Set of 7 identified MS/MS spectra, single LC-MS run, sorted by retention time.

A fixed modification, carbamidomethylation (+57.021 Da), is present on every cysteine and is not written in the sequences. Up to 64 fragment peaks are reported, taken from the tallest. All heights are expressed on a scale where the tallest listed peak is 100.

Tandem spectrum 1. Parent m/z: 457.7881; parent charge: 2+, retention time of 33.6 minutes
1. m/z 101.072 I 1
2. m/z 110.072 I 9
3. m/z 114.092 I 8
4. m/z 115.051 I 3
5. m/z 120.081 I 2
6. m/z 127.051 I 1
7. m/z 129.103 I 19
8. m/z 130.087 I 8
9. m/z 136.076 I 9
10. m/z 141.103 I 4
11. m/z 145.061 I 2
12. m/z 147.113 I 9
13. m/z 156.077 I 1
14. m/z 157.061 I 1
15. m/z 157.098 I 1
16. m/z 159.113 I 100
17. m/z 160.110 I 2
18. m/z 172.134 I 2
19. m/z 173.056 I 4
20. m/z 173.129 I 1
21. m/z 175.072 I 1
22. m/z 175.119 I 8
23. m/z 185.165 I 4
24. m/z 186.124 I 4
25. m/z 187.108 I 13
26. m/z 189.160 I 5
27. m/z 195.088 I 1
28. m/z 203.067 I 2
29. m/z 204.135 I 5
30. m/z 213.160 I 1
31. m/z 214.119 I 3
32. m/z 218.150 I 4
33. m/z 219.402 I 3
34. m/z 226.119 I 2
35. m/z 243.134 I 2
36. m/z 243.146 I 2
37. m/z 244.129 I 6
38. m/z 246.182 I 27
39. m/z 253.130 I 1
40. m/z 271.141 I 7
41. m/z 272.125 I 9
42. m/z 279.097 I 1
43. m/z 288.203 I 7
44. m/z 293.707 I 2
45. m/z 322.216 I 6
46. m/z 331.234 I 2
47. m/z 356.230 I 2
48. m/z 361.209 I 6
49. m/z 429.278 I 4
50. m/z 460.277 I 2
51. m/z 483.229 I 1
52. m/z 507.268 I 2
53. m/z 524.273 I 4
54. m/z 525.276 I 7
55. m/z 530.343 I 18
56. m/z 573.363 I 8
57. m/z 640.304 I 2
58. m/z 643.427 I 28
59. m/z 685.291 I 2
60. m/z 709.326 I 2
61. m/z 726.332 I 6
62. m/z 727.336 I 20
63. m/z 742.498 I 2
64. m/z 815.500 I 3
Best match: VK(gg)LELAK, probability 0.90
Ions assigned: 147.113 (y1+), 218.150 (y2+), 331.234 (y3+), 460.277 (y4+), 573.363 (y5+), 815.500 (y6+), 129.103 (y1-H2O+), 130.087 (y1-NH3+)

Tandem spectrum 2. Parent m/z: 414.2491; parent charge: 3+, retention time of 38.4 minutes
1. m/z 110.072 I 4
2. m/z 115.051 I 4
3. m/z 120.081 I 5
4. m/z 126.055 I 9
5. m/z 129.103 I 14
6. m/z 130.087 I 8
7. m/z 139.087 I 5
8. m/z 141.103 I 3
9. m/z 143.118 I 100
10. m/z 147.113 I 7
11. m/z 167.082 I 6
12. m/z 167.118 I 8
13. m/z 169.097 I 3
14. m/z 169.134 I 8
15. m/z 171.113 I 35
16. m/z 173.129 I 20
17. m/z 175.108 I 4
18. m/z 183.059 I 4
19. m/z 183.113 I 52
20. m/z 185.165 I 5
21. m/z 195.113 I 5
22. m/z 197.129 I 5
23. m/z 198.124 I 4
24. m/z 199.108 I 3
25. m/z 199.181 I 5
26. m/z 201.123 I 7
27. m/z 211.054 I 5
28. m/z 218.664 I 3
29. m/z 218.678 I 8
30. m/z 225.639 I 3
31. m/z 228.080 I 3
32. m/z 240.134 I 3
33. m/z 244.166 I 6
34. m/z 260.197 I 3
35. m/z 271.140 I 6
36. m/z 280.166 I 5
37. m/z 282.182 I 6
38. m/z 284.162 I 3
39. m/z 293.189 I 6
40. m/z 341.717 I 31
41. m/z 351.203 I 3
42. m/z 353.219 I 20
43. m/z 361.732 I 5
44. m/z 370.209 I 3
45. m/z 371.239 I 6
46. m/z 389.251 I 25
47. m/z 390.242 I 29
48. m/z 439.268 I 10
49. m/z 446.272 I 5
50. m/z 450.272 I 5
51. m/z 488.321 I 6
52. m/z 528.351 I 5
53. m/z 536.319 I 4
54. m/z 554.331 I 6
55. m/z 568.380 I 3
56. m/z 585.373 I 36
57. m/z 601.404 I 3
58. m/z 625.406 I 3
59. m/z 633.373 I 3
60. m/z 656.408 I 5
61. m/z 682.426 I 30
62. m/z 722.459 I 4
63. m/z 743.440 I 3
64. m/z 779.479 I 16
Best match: TVTPVSPLGK(gg)K, probability 0.99
Ions assigned: 147.113 (y1+), 389.251 (y2+), 446.272 (y3+), 656.408 (y5+), 743.440 (y6+), 201.123 (b2+), 129.103 (y1-H2O+), 130.087 (y1-NH3+), 371.239 (y2-H2O+), 183.113 (b2-H2O+), 284.162 (b3-H2O+), 173.129 (a2+)

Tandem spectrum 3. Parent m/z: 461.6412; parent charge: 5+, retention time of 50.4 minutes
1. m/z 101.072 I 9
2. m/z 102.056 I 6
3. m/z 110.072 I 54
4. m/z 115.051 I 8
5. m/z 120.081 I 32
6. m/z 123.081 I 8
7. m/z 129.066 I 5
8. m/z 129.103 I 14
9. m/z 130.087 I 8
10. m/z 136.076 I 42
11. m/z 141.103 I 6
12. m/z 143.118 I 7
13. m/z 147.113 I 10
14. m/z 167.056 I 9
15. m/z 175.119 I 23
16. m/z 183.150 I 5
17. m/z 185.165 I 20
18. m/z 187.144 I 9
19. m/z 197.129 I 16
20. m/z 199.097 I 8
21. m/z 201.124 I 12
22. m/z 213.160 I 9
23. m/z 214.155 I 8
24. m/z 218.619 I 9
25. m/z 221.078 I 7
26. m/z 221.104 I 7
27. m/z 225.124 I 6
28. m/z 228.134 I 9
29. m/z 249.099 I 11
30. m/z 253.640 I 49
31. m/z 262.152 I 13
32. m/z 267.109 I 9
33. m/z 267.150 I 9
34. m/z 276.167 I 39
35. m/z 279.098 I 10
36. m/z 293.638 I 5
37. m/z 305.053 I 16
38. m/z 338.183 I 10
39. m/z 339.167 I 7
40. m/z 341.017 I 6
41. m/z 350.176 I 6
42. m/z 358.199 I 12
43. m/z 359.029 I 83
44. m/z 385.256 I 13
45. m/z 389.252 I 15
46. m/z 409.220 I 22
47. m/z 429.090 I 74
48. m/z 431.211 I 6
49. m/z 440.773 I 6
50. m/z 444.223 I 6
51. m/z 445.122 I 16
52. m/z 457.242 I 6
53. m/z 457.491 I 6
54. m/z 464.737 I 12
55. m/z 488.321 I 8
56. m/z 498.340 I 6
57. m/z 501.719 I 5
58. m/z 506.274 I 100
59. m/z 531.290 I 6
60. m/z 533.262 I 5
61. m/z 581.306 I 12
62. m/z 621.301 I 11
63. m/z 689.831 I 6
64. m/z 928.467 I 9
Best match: LVK(gg)TELQSPEHPLDQHYR, probability 0.90
Ions assigned: 175.119 (y1+), 338.183 (y2+), 928.467 (y7+), 464.737 (y7++), 533.262 (y8++), 431.211 (y10+++), 689.831 (y11++), 213.160 (b2+), 293.638 (y4-NH3++), 185.165 (a2+), 101.072 (Imm-Q), 102.056 (Imm-E), 110.072 (Imm-H), 136.076 (Imm-Y)

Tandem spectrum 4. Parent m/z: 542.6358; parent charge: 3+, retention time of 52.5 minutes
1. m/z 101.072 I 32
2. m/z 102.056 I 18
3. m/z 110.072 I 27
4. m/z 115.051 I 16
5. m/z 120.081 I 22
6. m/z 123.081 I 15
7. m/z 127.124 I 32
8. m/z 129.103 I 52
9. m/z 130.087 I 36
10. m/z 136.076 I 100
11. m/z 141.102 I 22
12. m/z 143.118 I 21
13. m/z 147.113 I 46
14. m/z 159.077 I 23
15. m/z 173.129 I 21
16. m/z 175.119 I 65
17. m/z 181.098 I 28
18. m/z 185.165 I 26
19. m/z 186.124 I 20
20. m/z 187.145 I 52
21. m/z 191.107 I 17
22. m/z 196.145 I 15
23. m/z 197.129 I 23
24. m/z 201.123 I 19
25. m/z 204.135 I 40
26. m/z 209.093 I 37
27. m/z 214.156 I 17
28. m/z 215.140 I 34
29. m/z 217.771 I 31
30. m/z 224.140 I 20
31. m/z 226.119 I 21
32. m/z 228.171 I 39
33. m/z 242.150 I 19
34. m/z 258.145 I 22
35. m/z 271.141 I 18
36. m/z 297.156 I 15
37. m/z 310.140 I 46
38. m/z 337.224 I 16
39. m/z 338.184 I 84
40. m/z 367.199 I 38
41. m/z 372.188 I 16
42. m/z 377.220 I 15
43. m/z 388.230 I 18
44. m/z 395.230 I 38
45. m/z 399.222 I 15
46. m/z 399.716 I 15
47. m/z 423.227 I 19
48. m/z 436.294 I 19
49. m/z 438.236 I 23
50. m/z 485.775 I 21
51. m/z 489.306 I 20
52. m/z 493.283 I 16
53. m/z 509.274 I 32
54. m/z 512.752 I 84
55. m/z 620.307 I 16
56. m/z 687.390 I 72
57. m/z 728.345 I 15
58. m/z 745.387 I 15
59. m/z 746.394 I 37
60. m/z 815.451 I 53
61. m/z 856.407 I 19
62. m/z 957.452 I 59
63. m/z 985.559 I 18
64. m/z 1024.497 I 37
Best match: EPTLVTGLQGK(gg)NVR, probability 0.90
Ions assigned: 175.119 (y1+), 388.230 (y3+), 687.390 (y5+), 815.451 (y6+), 985.559 (y8+), 493.283 (y8++), 399.716 (y6-NH3++), 209.093 (b2-H2O+), 310.140 (b3-H2O+), 423.227 (b4-H2O+), 102.056 (a1+), 101.072 (Imm-Q)

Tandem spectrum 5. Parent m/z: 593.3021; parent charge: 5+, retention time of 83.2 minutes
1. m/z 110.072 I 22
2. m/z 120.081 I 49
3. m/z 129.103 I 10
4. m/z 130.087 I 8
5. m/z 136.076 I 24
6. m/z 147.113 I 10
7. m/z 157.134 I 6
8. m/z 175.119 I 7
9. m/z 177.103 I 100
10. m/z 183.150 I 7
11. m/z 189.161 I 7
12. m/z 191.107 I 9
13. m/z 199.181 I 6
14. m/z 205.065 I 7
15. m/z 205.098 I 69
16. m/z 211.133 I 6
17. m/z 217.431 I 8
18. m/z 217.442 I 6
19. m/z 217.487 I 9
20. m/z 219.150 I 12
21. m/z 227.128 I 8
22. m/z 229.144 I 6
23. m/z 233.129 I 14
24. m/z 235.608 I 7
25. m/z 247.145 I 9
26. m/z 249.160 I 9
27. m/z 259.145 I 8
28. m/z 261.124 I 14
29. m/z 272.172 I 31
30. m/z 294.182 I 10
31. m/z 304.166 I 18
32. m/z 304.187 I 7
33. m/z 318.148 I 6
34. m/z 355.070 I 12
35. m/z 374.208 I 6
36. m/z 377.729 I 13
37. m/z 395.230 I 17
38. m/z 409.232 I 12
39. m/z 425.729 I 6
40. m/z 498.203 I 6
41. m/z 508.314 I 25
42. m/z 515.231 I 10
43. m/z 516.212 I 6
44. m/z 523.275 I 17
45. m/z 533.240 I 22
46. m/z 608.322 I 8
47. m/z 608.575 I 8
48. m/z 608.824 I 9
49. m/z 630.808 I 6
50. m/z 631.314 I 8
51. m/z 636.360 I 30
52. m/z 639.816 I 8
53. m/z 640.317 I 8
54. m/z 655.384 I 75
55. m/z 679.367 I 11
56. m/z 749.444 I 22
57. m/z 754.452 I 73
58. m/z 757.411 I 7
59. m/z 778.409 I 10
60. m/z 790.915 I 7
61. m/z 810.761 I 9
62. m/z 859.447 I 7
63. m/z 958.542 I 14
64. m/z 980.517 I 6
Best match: LGM(ox)TNPPYILEHLEEM(ox)AK(gg)ILNHPR, probability 0.90
Ions assigned: 175.119 (y1+), 272.172 (y2+), 409.232 (y3+), 523.275 (y4+), 636.360 (y5+), 749.444 (y6+), 790.915 (y12++), 859.447 (y13++), 980.517 (y15++), 778.409 (y18+++), 810.761 (y19+++), 318.148 (b3+), 533.240 (b5+), 515.231 (b5-H2O+), 516.212 (b5-NH3+), 374.208 (int(PYI)), 110.072 (Imm-H), 136.076 (Imm-Y)

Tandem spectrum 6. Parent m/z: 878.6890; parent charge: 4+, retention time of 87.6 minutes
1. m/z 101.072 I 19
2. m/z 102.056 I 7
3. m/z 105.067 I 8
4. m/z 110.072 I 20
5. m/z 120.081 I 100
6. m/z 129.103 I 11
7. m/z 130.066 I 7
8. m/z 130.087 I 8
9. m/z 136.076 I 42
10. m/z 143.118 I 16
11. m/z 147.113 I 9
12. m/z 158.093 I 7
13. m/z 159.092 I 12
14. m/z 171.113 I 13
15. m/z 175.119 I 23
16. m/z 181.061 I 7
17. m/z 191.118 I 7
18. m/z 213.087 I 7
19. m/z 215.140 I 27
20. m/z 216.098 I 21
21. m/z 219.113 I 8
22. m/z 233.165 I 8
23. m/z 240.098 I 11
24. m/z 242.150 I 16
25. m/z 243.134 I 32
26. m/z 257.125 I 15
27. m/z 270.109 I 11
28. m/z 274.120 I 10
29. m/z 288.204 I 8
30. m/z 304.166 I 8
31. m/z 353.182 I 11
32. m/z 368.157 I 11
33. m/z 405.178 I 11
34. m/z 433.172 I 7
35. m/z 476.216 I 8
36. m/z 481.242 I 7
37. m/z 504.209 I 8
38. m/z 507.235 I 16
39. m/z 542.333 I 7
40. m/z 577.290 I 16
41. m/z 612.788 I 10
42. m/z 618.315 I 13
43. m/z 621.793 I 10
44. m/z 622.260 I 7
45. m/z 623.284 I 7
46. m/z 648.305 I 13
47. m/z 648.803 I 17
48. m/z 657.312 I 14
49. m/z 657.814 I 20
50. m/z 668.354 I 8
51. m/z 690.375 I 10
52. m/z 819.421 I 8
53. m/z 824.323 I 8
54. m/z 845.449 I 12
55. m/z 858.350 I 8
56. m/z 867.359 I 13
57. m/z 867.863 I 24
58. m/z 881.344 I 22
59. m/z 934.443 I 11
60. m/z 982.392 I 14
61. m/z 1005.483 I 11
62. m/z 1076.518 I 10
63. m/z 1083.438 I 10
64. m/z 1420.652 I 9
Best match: LELCAVHALNNVLQQQLFSQEAADEICK(gg)R, probability 0.90
Ions assigned: 175.119 (y1+), 577.290 (y3+), 690.375 (y4+), 819.421 (y5+), 934.443 (y6+), 1005.483 (y7+), 1076.518 (y8+), 1420.652 (y11+), 243.134 (b2+), 618.315 (b11++), 158.093 (y1-NH3+), 215.140 (a2+), 101.072 (Imm-Q), 102.056 (Imm-E), 110.072 (Imm-H), 120.081 (Imm-F)

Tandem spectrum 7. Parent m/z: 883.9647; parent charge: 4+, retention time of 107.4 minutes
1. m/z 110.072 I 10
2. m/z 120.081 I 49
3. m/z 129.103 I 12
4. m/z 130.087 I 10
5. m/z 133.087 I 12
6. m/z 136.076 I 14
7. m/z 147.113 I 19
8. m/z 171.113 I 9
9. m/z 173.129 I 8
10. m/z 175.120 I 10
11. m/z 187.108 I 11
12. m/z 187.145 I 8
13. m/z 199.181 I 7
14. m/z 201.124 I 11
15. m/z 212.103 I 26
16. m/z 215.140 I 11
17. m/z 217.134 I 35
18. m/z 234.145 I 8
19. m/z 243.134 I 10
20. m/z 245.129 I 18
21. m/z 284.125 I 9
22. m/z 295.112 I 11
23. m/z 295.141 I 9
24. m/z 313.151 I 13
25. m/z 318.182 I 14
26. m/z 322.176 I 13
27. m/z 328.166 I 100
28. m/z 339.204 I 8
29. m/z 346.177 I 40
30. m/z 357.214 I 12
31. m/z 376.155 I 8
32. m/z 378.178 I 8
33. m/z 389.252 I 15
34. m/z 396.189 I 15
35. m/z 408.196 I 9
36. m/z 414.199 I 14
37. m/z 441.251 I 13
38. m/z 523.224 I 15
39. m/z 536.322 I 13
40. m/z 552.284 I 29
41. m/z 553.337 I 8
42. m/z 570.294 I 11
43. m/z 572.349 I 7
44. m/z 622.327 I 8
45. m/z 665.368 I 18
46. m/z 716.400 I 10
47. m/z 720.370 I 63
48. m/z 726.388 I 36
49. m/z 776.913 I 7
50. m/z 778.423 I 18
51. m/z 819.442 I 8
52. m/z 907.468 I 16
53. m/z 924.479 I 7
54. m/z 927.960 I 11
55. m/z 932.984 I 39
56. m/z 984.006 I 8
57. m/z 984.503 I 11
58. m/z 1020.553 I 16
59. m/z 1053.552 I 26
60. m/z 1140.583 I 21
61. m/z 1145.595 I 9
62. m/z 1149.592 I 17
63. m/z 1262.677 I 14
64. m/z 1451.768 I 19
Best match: IGSVLTYIFM(ox)IDVSLPNTTPTISPHVPEFTAR, probability 0.90
Ions assigned: 175.120 (y1+), 720.370 (y6+), 819.442 (y7+), 1053.552 (y9+), 1140.583 (y10+), 1451.768 (y13+), 726.388 (y13++), 776.913 (y14++), 932.984 (y17++), 622.327 (y17+++), 171.113 (b2+), 357.214 (b4+), 924.479 (y17-NH3++), 339.204 (b4-H2O+), 553.337 (b6-H2O+), 716.400 (b7-H2O+), 295.141 (int(PNT-H2O)), 313.151 (int(PNT)), 376.155 (int(M(ox)ID)), 408.196 (int(IFM(ox))), 414.199 (int(PNTT)), 523.224 (int(FM(ox)ID)), 110.072 (Imm-H), 120.081 (Imm-F), 136.076 (Imm-Y)

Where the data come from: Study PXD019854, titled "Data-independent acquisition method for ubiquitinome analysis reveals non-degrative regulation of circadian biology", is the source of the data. The sample was prepared from Homo sapiens. Conditions of this sample: strain: U2OS; material: cells; treatment: MG132 (proteasome inhibitor); dose: 10 µM; time: 4 h; medium: DMEM with 10% fetal bovine serum; extract: diGly (K-ε-GG) antibody enrichment; fraction: pool P1. The protease here was trypsin. The measurements used Q Exactive as the mass spectrometer and HCD for fragmentation.